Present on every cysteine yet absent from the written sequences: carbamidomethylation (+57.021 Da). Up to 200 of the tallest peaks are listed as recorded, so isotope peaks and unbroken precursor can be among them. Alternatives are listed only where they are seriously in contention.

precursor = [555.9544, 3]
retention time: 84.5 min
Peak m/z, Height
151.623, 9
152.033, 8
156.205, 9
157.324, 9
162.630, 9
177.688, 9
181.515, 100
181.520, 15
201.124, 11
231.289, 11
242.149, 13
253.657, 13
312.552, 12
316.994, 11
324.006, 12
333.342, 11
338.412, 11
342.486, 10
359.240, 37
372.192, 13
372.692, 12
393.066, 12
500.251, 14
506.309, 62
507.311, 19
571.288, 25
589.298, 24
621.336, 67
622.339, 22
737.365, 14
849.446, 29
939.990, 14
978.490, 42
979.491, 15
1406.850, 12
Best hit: EFIQAVEDLDFALR
Assignment confidence: strong
Elemental formula: C76H116N18O24 | Monoisotopic mass: 1664.8410 Da | Mass error: +0.2 ppm | Bond coverage: 6 of 13 | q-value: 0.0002 | Organism: Chlamydomonas reinhardtii
Marked peaks: y3 359.240; y4 506.309; y4++ 253.657; y5 621.336; y7 849.446; y8 978.490; b5 589.298; b3-H2O 372.192; b4-H2O 500.251; b5-H2O 571.288; IQ internal 242.149; y4 isotope 507.311; y5 isotope 622.339; y8 isotope 979.491

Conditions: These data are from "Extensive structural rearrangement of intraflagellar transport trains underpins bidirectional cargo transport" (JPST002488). Derived from Chlamydomonas reinhardtii. The sample: strain: CC-4422 (dhc1b-3, mt+); genotype: dhc1b-3 temperature-sensitive dynein-2 heavy chain mutant; material: cilia; treatment: 34 °C for 10 hours, in situ DSSO cross-linking; medium: Tris-acetate-phosphate (TAP); extract: DSSO cross-linked peptides, size exclusion chromatography fraction; fraction: SEC C4. Enzyme used for proteolysis: trypsin. Instrument of acquisition: Orbitrap Eclipse.